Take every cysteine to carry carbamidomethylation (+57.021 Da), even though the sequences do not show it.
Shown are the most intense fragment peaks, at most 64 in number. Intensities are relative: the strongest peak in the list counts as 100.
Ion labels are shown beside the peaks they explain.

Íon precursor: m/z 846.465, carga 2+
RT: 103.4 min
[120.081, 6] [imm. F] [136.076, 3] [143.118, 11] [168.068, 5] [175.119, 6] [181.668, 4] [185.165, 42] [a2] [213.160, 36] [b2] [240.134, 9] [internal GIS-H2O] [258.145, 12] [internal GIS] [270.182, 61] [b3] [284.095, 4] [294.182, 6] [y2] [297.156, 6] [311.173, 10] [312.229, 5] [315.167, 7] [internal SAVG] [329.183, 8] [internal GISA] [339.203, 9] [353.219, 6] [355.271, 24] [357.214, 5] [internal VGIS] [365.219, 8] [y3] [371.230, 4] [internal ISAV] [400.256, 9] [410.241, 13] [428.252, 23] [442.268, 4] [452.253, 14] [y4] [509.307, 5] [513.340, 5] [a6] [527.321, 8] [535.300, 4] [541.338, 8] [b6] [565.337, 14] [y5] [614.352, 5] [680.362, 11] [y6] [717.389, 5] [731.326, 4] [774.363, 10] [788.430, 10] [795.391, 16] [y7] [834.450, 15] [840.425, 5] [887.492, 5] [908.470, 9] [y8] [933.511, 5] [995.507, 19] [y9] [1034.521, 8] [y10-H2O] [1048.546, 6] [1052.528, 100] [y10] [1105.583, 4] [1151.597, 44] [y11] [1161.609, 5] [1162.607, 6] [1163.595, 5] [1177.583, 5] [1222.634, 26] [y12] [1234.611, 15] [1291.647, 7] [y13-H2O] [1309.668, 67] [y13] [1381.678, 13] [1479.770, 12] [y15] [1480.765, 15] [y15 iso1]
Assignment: IVGISAVGSIDDLSAFK - secure, 99%
PTMs: none | Elemental formula: C76H126N18O25 | Calculated mass: 1690.9142 Da | Share of listed intensity explained: 67% | Bond coverage: 14 of 16 | Protein: Uncharacterized protein (Rv2336, P95232) | Stretches of unproven order: I1-V2, F16-K17
Probably co-isolated: VLVFGEDVAVEGGVFR, charge 2, m/z 846.95; its peaks: y1 175.119, b3 312.229, y5 535.300, y8 834.450, y9 933.511, y10 1048.546, y11 1177.583, y12 1234.611, y13 1381.678

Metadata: Species sampled: Mycobacterium tuberculosis H37Rv. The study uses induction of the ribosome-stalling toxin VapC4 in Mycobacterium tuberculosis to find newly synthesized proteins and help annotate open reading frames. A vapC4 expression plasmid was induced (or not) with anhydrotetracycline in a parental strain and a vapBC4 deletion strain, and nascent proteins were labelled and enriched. The proteins underwent trypsin digestion. Instrument | Orbitrap Eclipse.